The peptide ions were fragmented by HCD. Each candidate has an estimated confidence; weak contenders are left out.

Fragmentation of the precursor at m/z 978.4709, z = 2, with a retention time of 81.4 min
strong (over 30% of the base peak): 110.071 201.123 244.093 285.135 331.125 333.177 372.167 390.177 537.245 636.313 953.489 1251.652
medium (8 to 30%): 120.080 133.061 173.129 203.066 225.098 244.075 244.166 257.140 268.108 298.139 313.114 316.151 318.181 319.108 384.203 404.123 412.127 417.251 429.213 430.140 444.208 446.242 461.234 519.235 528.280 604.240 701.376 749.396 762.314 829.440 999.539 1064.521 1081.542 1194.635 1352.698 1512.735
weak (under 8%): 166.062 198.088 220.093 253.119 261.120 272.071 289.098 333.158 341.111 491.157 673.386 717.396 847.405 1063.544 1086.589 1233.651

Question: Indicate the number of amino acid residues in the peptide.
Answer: 17 residues.

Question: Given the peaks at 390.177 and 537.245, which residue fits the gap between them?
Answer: The peaks are 147.068 apart, matching phenylalanine (F) with residue mass 147.068.

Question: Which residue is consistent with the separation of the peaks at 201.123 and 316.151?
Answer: The residue mass of aspartate (D) is 115.027, which matches the gap of 115.028.

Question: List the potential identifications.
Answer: LSDQC(cam)TGLQGFLVFHSF (0.99)

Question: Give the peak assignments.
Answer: Imm-H = 110.071, Imm-F = 120.080, a2 = 173.129, b2 = 201.123, internal SD = 203.066, internal HS = 225.098, internal DQ = 244.093, y2 = 253.119, internal FH-CO = 257.140, internal FH = 285.135, internal QC(cam) = 289.098, b3-H2O = 298.139, internal SDQ-H2O = 313.114, b3 = 316.151, internal GFL = 318.181, internal C(cam)TG = 319.108, internal SDQ = 331.125, internal QGF = 333.158, y3-H2O = 372.167, internal VFH = 384.203, y3 = 390.177, internal DQC(cam) = 404.123, internal GFLV = 417.251, b4 = 444.208, internal LQGF = 446.242, internal SDQC(cam) = 491.157, y4-H2O = 519.235, y4 = 537.245, b5 = 604.240, y5 = 636.313, y6 = 749.396, b7 = 762.314, y8 = 953.489, y9-H2O = 1063.544, y9-NH3 = 1064.521, y9 = 1081.542, y10 = 1194.635, y11-H2O = 1233.651, y11 = 1251.652, y12 = 1352.698, y13 = 1512.735